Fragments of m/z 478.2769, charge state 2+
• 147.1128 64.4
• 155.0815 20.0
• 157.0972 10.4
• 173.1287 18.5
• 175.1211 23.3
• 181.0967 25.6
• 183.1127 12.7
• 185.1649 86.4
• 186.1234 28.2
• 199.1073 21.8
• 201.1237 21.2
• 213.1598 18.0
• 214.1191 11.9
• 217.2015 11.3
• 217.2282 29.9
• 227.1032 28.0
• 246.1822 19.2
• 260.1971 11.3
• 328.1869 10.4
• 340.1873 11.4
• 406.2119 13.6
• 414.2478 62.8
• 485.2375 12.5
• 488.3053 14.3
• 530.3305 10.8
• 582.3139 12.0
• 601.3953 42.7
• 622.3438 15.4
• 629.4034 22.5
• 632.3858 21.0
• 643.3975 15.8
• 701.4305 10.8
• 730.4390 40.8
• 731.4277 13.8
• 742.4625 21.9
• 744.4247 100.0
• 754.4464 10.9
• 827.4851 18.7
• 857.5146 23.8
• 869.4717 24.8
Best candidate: AGPELELVK
Est. probability: 99%
Lower-ranked matches: n/a
Modified residues: none
Molecular formula: C43H74N10O14
Mass error: +0.7 ppm
Intensity explained: 29%
Bond coverage: 6 of 8
From protein: Conserved oligomeric Golgi complex subunit 7 (COG7, A2VDR8)
Fragment ions:
y1 147.1128
y2 246.1822
int PEL 340.1873
y7++ 414.2478
y4 488.3053
int PELEL 582.3139
y5 601.3953
y6 730.4390
y7 827.4851

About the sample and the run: This one is from Bos taurus. Conditions of this sample: material: anterior pituitary; time: 21 weeks of age. The peptides result from digestion with trypsin. Instrument: Q Exactive HF (fragmentation by HCD).